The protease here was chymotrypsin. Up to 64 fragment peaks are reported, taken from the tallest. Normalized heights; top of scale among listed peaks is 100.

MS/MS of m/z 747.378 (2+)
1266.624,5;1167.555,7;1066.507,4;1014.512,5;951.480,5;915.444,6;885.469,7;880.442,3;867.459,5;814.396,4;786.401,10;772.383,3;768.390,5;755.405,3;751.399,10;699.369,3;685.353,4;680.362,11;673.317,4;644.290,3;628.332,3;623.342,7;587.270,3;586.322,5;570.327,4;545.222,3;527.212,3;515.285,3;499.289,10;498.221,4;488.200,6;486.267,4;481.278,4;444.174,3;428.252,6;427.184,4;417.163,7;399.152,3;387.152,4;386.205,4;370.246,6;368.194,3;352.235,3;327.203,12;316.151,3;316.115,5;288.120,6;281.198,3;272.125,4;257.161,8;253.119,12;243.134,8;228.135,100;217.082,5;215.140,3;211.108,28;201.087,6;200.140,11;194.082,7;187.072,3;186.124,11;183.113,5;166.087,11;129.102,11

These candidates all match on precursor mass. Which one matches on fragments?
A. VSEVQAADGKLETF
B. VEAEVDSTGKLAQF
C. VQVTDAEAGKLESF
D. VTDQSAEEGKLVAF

Answer: C

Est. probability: 99%
Matched peaks: 166.087 y1; 253.119 y2; 623.342 y5; 680.362 y6; 751.399 y7; 880.442 y8; 951.480 y9; 1066.507 y10; 1167.555 y11; 1266.624 y12; 228.135 b2; 327.203 b3; 428.252 b4; 814.396 b8; 211.108 b2-NH3; 200.140 a2; 786.401 a8; 186.124 int GK; 187.072 int DA; 201.087 int AE; 215.140 int LE-CO; 217.082 int TD; 243.134 int LE; 257.161 int AGK; 272.125 int AEA; 288.120 int TDA; 316.115 int DAE; 316.151 int VTD; 370.246 int AGKL; 386.205 int EAGK; 387.152 int DAEA; 417.163 int TDAE